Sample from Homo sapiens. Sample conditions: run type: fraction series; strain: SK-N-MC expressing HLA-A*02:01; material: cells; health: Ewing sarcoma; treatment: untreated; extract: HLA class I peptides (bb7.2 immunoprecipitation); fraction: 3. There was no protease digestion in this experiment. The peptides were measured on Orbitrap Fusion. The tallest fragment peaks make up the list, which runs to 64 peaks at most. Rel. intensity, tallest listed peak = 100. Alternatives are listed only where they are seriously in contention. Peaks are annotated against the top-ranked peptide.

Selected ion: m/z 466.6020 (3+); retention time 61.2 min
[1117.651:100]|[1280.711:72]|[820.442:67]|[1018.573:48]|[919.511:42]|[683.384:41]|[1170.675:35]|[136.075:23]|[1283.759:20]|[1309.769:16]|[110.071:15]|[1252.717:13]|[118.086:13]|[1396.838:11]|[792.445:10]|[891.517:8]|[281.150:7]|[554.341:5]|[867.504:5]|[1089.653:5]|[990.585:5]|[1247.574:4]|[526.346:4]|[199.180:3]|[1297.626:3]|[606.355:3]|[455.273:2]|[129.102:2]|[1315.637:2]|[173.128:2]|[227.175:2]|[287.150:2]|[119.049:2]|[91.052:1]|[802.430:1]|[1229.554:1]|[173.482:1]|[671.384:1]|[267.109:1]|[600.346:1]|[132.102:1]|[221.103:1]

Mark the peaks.
- y1, 118.086
- y2, 281.150
- b4, 455.273
- b5, 554.341
- b6, 683.384
- b7, 820.442
- b8, 919.511
- b9, 1018.573
- b10, 1117.651
- b11, 1280.711
- b7-H2O, 802.430
- a5, 526.346
- a7, 792.445
- a8, 891.517
- a9, 990.585
- a10, 1089.653
- a11, 1252.717
- int EH, 267.109
- Imm-H, 110.071
- Imm-Y, 136.075

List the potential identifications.
RQIGVEHVVVYV (confidence 99%)

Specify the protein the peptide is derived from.
Elongation factor Tu, mitochondrial (TUFM, P49411), residues 172 to 183.

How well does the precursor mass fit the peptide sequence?
The computed m/z is 466.6015; the error is therefore +1.1 ppm.

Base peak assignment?
The ion b10 gives the peak at m/z 1117.651; it corresponds to the first 10 residues (RQIGVEHVVV), charge 1+.